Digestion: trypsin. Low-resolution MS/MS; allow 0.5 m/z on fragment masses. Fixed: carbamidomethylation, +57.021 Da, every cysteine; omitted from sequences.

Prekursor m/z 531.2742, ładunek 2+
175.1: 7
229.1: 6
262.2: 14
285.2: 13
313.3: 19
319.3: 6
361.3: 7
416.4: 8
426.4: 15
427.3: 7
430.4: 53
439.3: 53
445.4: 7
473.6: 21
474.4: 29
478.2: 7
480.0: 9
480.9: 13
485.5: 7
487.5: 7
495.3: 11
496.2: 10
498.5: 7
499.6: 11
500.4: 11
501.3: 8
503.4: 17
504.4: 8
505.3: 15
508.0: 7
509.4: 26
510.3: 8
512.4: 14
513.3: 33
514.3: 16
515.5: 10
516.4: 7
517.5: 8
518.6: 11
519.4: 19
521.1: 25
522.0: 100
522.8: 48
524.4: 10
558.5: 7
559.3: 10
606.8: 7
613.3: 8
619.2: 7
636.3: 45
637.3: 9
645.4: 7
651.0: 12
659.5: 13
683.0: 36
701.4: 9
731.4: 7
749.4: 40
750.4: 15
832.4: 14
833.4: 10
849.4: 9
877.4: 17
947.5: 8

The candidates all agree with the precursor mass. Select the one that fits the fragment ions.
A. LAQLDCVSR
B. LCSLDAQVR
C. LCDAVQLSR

LAQLDCVSR, listed as A.

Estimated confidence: 0.99
Peak identities:
m/z 175.1: y1
m/z 262.2: y2
m/z 285.2: a3
m/z 313.3: b3
m/z 361.3: y3
m/z 430.4: y7-H2O^2
m/z 439.3: y7^2
m/z 521.1: y4
m/z 522.0: precursor-H2O^2
m/z 619.2: y5-NH3
m/z 636.3: y5
m/z 637.3: y5 iso1
m/z 701.4: b6
m/z 731.4: y6-H2O
m/z 749.4: y6
m/z 750.4: y6 iso1
m/z 877.4: y7